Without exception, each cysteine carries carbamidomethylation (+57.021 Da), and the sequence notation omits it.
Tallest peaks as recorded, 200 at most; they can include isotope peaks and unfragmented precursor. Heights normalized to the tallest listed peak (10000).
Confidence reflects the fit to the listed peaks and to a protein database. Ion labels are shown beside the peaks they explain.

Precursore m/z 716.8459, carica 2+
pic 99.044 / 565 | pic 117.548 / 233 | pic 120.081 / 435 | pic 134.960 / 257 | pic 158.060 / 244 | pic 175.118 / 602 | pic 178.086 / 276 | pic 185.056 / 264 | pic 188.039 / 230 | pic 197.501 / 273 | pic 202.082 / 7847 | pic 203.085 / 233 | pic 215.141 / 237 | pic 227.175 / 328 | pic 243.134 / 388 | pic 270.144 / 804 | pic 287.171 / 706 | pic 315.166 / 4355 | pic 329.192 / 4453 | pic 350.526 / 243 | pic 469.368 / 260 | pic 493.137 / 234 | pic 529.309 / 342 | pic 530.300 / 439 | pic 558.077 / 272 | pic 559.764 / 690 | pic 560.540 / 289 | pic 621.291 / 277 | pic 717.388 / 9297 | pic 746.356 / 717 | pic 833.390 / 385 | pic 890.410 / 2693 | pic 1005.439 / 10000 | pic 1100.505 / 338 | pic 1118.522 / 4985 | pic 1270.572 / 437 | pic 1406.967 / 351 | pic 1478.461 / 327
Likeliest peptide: unidentified

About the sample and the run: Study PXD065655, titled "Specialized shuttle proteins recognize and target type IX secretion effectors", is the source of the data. The sample was sourced from Flavobacterium johnsoniae. Experimental condition: strain: CJ1827 (streptomycin-resistant derivative of ATCC 17061); material: cell lysate; medium: Casitone Yeast Extract (CYE); extract: anti-GFP co-immunoprecipitation after DSSO cross-linking. The peptides come from proteins digested with trypsin. Analysis was carried out on Q Exactive Plus. Multiply charged fragments may be listed at their singly charged m/z, since the data were charge-deconvoluted.